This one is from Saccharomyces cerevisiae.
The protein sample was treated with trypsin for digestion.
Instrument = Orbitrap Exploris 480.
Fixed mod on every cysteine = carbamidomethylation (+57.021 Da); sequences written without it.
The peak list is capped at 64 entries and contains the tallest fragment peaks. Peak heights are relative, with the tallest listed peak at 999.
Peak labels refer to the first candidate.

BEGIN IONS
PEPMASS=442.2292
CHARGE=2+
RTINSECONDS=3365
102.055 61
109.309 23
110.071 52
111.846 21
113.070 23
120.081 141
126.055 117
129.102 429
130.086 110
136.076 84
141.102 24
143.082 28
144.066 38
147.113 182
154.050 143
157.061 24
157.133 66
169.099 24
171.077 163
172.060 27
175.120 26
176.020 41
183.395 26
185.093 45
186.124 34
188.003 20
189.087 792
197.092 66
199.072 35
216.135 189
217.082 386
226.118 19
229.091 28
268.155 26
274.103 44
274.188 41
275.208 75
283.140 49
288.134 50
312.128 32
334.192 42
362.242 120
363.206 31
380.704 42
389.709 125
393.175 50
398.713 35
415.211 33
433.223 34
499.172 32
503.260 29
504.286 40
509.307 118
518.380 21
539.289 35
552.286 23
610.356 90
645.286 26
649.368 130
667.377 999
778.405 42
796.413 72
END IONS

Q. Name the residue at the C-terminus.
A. Lysine [K].

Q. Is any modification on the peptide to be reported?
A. No modifications to list.

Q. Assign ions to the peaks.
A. y1 (147.113), y2 (275.208), y3 (362.242), y4 (509.307), y5 (610.356), y6 (667.377), y6^2 (334.192), y7 (796.413), y7^2 (398.713), b2 (217.082), b3 (274.103), y1-H2O (129.102), y1-NH3 (130.086), y6-H2O (649.368), y7-H2O (778.405), y7-H2O^2 (389.709), b2-H2O (199.072), a2 (189.087), precursor-H2O^2 (433.223), internal SK (216.135), internal FSK (363.206), internal GTFS (393.175), immonium E (102.055), immonium F (120.081)

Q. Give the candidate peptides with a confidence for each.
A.
#1 SEGTFSKK (prob. 0.99)

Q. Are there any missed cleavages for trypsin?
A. n = 1; after K7.